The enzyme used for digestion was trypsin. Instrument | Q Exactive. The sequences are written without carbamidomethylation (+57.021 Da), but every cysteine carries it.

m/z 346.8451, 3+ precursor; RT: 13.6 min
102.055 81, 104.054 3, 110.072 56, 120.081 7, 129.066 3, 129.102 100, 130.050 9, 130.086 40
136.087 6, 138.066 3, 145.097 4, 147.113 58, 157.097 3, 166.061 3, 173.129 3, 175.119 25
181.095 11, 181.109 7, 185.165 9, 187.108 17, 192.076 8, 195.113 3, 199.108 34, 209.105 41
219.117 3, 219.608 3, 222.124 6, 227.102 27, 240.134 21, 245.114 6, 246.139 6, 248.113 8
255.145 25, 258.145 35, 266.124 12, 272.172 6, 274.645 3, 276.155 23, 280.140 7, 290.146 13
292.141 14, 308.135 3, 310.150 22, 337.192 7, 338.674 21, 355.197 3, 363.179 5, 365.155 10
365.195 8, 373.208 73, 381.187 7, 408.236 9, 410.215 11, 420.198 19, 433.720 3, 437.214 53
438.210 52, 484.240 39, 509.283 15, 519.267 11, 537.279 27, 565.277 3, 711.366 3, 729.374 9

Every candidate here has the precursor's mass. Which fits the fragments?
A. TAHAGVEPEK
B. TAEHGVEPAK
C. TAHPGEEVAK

A fits best. The b and y ions that match come to 12 for A, 2 for B and 5 for C.

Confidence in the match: almost certain, 99%
Labelled peaks: 129.10 (y1-H2O), 102.06 (Imm-E), 373.21 (y3), 147.11 (y1), 110.07 (Imm-H), 438.21 (b5), 209.11 (internal-AH), 130.09 (y1-NH3), 484.24 (y4-H2O), 258.15 (y2-H2O), 199.11 (internal-EP-CO), 227.10 (internal-EP), 537.28 (b6), 276.16 (y2), 310.15 (b3), 420.20 (b5-H2O), 187.11 (y3++), 509.28 (a6), 292.14 (b3-H2O), 266.12 (internal-HAG), 410.22 (a5), 519.27 (b6-H2O), 729.37 (y7), 365.20 (y7++), 181.11 (internal-AH-CO), 280.14 (internal-AHA), 381.19 (b4), 363.18 (b4-H2O), 145.10 (a2), 355.20 (y3-H2O), 219.61 (b5++), 433.72 (y8++), 129.07 (internal-AG), 711.37 (y7-H2O), 157.10 (internal-GV)